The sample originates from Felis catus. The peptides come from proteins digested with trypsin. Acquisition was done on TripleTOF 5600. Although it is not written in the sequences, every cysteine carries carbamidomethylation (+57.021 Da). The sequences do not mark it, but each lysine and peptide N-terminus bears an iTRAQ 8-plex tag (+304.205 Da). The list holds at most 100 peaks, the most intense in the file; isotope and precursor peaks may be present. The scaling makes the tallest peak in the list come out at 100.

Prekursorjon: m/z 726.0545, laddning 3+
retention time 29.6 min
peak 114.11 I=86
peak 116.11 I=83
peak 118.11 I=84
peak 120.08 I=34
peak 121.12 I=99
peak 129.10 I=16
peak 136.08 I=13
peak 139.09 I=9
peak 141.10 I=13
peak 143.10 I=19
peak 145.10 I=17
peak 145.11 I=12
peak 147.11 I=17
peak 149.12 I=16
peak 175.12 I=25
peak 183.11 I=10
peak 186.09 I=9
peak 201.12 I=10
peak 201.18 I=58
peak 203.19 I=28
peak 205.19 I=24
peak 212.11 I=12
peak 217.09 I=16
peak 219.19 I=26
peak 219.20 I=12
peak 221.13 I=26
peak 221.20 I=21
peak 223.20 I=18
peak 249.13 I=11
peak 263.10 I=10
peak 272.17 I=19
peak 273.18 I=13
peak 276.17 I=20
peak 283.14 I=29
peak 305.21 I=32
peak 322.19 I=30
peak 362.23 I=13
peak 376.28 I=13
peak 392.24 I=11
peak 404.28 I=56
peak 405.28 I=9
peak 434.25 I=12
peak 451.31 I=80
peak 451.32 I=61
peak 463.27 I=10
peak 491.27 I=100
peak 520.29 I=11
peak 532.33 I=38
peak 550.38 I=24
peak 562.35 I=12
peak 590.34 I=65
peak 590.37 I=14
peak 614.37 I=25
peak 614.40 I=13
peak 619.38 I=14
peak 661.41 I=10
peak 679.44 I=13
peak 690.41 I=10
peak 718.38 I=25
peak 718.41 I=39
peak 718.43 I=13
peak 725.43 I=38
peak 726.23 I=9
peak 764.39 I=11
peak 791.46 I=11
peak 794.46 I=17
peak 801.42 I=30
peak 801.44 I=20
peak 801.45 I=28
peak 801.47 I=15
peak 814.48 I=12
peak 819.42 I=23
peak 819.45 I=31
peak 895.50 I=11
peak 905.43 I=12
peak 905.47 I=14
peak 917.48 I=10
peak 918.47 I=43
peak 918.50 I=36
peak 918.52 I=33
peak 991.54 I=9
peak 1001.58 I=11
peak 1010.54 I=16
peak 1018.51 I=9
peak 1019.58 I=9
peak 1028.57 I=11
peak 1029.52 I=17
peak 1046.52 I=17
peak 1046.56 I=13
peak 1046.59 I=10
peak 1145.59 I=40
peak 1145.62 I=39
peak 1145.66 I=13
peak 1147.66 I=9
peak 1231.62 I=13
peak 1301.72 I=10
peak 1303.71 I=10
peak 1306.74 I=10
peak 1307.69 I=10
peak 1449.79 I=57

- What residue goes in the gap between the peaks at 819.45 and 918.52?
  The difference is 99.07, which corresponds to valine (V), residue mass 99.07.

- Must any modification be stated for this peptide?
  No, none.

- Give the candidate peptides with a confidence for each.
  GEVQTVTFDTDEVK [high, 99%]

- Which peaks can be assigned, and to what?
  451.32 y1+
550.38 y2+
679.44 y3+
794.46 y4+
895.50 y5+
1010.54 y6+
362.23 b1+
491.27 b2+
590.34 b3+
718.41 b4+
819.45 b5+
918.52 b6+
1019.58 b7+
661.41 y3-H2O+
801.44 b5-H2O+
1001.58 b7-H2O+
562.35 a3+
690.41 a4+
791.46 a5+
114.11 reporter
116.11 reporter
118.11 reporter
121.12 reporter